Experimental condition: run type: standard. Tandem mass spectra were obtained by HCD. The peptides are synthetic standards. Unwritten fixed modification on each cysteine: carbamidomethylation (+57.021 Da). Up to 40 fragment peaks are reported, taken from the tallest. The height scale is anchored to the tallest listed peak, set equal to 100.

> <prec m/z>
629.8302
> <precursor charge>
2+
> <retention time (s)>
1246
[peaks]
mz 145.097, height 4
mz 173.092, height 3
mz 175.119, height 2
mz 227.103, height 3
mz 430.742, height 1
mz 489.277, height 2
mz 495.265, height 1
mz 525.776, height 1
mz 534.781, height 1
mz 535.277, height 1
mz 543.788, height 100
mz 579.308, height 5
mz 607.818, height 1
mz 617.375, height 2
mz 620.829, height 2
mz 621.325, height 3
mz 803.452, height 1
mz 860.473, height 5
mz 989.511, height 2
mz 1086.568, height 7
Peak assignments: y1 = 175.119, y4 = 489.277, y5 = 617.375, y6 = 803.452, y7 = 860.473, y7 2+ = 430.742, y8 = 989.511, y8 2+ = 495.265, y9 = 1086.568, y9 2+ = 543.788, y10 2+ = 579.308, b2 = 173.092, y9-H2O 2+ = 534.781, y9-NH3 2+ = 535.277, a2 = 145.097, precursor-H2O 2+ = 620.829, int. PE = 227.103, precursor-H2O 2+ isotope = 621.325
Suggested sequence: TAPEGWKNTVR
Match confidence: 99%
Monoisotopic mass: 1257.6466 Da; Precursor neutral mass: 1257.646 Da; Stretches of unproven order: N8-V10